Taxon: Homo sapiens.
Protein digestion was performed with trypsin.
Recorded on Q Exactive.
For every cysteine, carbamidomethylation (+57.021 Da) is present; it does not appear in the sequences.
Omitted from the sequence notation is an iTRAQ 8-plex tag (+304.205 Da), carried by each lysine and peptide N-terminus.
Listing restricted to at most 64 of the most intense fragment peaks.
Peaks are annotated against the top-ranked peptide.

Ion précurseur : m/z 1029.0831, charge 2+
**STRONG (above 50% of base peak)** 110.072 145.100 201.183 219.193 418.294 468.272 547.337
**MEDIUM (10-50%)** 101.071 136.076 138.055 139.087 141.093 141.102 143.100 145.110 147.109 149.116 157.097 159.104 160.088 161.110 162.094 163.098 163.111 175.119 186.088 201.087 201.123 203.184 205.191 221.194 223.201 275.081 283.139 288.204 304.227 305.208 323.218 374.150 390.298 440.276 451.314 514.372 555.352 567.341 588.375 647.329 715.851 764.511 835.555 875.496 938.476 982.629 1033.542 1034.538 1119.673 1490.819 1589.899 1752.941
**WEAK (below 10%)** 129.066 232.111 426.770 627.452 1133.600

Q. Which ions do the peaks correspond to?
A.
m/z 175.119: y1 +R
m/z 288.204: y2 +L
m/z 514.372: y4 +LI
m/z 627.452: y5 +L
m/z 764.511: y6 +H
m/z 835.555: y7 +A
m/z 982.629: y8 +F
m/z 1119.673: y9 +H
m/z 1490.819: y13
m/z 1589.899: y14 +V
m/z 468.272: b1 +Y
m/z 567.341: b2 +V
m/z 938.476: b6
m/z 647.329: b9++ +HFA
m/z 715.851: b10++ +H
m/z 1752.941: b13-NH3
m/z 440.276: a1
m/z 101.071: Imm-Q
m/z 110.072: Imm-H
m/z 136.076: Imm-Y

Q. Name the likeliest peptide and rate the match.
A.
  YVGGQEHFAHLLILR - 0.99

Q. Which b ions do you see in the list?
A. b1, b2, b6, b9 and b10.

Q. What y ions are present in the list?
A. y1, y2, y4, y5, y6, y7, y8, y9, y13 and y14.

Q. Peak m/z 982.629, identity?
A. mz=982.629; ion=y8; description=the last 8 residues (FAHLLILR), charge 1+